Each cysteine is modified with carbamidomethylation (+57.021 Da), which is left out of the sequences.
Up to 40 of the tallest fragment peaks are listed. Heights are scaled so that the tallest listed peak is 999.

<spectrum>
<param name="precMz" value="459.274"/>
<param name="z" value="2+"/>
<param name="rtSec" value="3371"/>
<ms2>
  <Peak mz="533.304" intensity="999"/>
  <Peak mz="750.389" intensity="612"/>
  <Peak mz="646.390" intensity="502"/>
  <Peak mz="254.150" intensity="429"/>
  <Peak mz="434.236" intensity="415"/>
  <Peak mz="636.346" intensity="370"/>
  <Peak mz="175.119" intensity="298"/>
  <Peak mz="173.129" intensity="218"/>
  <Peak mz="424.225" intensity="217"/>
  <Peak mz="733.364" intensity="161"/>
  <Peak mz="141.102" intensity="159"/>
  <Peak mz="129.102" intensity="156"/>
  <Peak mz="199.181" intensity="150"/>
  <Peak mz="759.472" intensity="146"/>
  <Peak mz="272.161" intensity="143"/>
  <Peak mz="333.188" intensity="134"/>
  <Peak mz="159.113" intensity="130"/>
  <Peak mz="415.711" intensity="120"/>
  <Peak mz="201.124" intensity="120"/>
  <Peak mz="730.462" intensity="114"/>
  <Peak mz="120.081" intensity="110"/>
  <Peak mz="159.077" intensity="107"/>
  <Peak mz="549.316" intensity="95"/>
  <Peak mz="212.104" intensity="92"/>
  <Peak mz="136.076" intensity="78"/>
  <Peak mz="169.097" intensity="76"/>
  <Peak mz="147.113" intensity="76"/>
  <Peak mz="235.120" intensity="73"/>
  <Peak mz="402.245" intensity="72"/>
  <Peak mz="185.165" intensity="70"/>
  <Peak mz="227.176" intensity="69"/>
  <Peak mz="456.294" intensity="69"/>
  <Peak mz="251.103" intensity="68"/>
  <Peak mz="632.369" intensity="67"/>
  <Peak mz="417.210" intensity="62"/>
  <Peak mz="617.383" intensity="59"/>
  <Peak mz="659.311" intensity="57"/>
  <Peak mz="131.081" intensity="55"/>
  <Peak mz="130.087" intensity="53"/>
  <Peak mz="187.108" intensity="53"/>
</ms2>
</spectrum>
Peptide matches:
- ASIIVTGTR (confidence 0.70)
- ASLIVTGTR (confidence 0.25)
Measured neutral mass: 916.533 Da
Marked peaks (best match): 175.119 (y1) | 333.188 (y3) | 434.236 (y4) | 533.304 (y5) | 646.390 (y6) | 759.472 (y7) | 159.077 (b2) | 272.161 (b3) | 417.210 (y4-NH3) | 254.150 (b3-H2O) | 131.081 (a2) | 173.129 (internal SI-CO) | 199.181 (internal II-CO) | 201.124 (internal SI) | 227.176 (internal II)
Likely also present: APNSFNLR (2+, m/z 459.74): 169.097 (b2) | 402.245 (y3) | 549.316 (y4) | 636.346 (y5) | 750.389 (y6)

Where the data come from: Derived from Dreissena rostriformis bugensis. Sample conditions: material: digestive gland. Protein digestion was performed with trypsin. The experiment used Q Exactive HF-X as its mass spectrometer.